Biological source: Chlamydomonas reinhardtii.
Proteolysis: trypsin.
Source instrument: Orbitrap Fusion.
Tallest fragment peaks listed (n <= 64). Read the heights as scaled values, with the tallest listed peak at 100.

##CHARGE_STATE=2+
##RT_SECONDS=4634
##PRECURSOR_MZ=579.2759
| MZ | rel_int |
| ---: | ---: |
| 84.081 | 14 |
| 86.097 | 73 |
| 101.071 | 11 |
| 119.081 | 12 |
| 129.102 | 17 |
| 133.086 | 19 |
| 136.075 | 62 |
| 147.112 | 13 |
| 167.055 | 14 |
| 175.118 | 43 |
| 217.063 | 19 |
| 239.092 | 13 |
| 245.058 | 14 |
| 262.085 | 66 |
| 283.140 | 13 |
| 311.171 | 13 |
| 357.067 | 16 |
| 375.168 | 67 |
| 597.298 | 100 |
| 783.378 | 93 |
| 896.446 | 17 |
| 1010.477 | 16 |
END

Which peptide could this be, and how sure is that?
M(ox)NLWSTAYR [confident]

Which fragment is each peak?
imm. L/I (86.10); imm. Y (136.08); y1 (175.12); b2-NH3 (245.06); b2 (262.09); b3-CH4SO (311.17); b3 (375.17); y5 (597.30); y6 (783.38)

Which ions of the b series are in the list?
b2 and b3.

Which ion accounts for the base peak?
The identity of the m/z 597.298 peak is y5: the last 5 residues (STAYR), charge 1+.

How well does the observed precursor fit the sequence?
The m/z calculates to 579.2740, so the error is +3.2 ppm.

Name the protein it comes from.
Queuine tRNA-ribosyltransferase accessory subunit 2 (CHLRE_10g451000v5, A0A2K3DB64), residues 375 to 383.